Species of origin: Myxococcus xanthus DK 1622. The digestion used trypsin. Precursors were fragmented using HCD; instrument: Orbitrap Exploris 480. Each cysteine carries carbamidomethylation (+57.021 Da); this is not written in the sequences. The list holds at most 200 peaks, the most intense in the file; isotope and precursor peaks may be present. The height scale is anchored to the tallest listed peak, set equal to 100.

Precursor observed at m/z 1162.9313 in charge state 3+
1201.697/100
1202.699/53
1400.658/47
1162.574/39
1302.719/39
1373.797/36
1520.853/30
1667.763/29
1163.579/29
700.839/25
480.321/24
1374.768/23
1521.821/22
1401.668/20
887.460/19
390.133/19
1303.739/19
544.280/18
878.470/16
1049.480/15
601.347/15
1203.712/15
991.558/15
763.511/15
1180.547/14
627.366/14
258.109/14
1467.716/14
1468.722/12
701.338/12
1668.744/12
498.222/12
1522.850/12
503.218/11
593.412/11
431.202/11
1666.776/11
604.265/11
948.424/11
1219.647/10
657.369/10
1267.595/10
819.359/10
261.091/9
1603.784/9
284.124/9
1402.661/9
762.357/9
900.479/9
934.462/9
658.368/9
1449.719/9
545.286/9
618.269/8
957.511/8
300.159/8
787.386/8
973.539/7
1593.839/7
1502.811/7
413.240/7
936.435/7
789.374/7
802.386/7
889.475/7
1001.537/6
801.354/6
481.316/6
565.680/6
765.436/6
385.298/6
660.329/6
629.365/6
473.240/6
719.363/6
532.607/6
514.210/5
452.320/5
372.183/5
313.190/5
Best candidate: MEELTGGTFTISSLGQSGGLFATPIINHPEVGIL [90%]
Molecular formula: C156H248N38O50S
Precursor mass error: -0.9 ppm
Explained intensity: 43%
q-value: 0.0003
Source protein: Dihydrolipoamide acetyltransferase component of pyruvate dehydrogenase complex (MXAN_4217, Q1D4N1)
Protein positions: 323-356
Organism: Myxococcus xanthus
Observed mass: 3485.772 Da
Specificity: one end was not made by the enzyme
Fragment assignments: 627.37 [y6], 878.47 [y8], 991.56 [y9], 1201.70 [y11], 601.35 [y11++], 1302.72 [y12], 1373.80 [y13], 1520.85 [y14], 261.09 [b2], 390.13 [b3], 503.22 [b4], 604.27 [b5], 819.36 [b8], 1180.55 [b11], 1267.60 [b12], 1467.72 [b14], 973.54 [y9-H2O], 1502.81 [y14-H2O], 1001.54 [y20-H2O++], 801.35 [b8-H2O], 948.42 [b9-H2O], 1049.48 [b10-H2O], 1449.72 [b14-H2O], 1202.70 [y11 M+1], 1203.71 [y11 M+2], 1468.72 [b14 M+1]